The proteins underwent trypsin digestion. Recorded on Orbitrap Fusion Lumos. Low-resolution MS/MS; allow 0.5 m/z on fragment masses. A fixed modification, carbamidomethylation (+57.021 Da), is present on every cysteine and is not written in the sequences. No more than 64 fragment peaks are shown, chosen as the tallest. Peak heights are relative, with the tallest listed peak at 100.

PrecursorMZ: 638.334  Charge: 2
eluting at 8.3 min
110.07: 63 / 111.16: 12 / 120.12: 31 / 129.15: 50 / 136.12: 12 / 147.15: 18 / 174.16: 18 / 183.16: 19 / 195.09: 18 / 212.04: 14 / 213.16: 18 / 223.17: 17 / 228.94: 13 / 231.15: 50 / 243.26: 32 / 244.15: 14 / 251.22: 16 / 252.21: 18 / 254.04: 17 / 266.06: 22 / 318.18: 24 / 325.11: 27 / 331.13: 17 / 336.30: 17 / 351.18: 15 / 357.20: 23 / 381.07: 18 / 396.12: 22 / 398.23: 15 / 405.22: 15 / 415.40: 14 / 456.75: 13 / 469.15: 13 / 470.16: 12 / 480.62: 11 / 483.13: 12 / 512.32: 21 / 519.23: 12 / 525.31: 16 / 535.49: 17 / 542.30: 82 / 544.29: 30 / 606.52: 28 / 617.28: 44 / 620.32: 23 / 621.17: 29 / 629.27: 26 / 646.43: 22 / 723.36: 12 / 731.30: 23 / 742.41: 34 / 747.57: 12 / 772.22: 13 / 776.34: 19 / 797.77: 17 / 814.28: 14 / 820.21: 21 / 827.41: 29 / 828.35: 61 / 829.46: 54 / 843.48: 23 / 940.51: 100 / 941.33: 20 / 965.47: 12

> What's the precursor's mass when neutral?
1274.653 Da, from (m/z − 1.00728) × 2.

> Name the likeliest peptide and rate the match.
{"STM[+15.9949]PTSLPNLAK": "99%"}

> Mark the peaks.
129.15 → y1-H2O
147.15 → y1
318.18 → b3-H2O
331.13 → y3
405.22 → a4
525.31 → y5-NH3
542.30 → y5
544.29 → y10^2
621.17 → b6
629.27 → precursor-H2O^2
742.41 → y7
843.48 → y8
940.51 → y9
941.33 → y9 M+1

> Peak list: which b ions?
b6.

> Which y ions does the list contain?
y1, y3, y5, y7, y8, y9 and y10.

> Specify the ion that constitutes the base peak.
What appears at m/z 940.51 is y9, namely the last 9 residues (PTSLPNLAK), charge 1+.